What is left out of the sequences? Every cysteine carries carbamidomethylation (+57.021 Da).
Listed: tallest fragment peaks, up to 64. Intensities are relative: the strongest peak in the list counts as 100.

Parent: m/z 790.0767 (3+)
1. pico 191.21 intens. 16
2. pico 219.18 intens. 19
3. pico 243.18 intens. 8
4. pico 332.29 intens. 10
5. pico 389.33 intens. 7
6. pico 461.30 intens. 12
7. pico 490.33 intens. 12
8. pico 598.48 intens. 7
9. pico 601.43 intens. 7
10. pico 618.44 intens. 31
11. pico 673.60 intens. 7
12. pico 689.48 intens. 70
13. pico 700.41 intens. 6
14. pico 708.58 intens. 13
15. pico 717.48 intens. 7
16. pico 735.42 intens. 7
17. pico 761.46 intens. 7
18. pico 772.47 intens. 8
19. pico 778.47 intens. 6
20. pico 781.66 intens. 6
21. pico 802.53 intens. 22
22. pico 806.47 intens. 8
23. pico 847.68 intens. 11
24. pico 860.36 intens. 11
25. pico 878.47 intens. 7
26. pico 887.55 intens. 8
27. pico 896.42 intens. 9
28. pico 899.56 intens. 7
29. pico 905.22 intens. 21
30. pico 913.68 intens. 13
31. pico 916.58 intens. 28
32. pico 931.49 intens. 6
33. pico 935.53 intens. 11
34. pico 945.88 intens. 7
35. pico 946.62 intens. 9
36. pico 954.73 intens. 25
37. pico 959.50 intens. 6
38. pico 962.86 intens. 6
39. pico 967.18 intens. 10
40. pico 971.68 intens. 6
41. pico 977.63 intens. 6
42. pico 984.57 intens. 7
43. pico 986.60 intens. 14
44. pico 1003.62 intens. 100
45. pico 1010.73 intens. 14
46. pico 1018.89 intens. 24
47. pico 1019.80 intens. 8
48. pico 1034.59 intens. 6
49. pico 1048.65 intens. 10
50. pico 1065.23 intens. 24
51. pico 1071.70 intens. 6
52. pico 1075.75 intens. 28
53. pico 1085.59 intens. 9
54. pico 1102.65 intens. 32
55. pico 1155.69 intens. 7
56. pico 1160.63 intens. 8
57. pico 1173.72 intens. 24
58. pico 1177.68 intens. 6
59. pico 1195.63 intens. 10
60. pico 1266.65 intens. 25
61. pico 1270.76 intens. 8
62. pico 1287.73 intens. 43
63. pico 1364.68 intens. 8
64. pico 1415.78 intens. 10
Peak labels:
mz,ion
1003.62,y9
689.48,y6
1287.73,y12
1102.65,y10
618.44,y5
916.58,y8
1075.75,y19++
954.73,y17++
1266.65,b11
1173.72,y11
1018.89,y18++
802.53,y7
905.22,y16++
219.18,b2
191.21,a2
986.60,y9-NH3
708.58,y13++
461.30,b4
490.33,y4
847.68,y15++
935.53,b8-H2O
1415.78,y13
1195.63,b10
332.29,b3
772.47,b7-H2O
1270.76,y12-NH3
717.48,y19+++
1155.69,y11-H2O
389.33,y3
598.48,b10++
899.56,y8-NH3
601.43,y5-NH3
1177.68,b10-H2O
Suggested sequence: AFLEVDDYKNAVSNLAQTTLR - 99%
PTMs: none; Error: +0.5 ppm; Explained intensity: 72%; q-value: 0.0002; Stretches of unproven order: A1-F2, D7-Y8, T19-R21

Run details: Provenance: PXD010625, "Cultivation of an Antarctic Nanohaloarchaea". The study cultivates the Antarctic nanohaloarchaeon Candidatus Nanohaloarchaeum antarcticus and shows it depends on the haloarchaeal host Halorubrum lacusprofundi. Proteomics of an enrichment co-culture rich in the nanohaloarchaeon assessed its metabolic pathways and the very large SPEARE protein. Protein from one culture was separated by gel electrophoresis into molecular-weight slices, and each slice was analysed. Cell pellet bead-beaten in RIPA buffer; proteins separated on 3-8% Tris-acetate gel, silver-stained, sliced by size range, reduced, alkylated, trypsin-digested in gel; nanoLC-MS/MS on Orbitrap Fusion Lumos. Experimental condition: run type: fraction series; organism: Candidatus Nanohaloarchaeum antarcticus with Halorubrum lacusprofundi (enrichment co-culture); material: cells (whole cell protein extract); extract: SDS-PAGE gel slice, in-gel trypsin digest; fraction: gel slice below 52 kDa. Proteolysis: trypsin. Instrument used: Orbitrap Fusion Lumos. Low-resolution MS/MS; allow 0.5 m/z on fragment masses.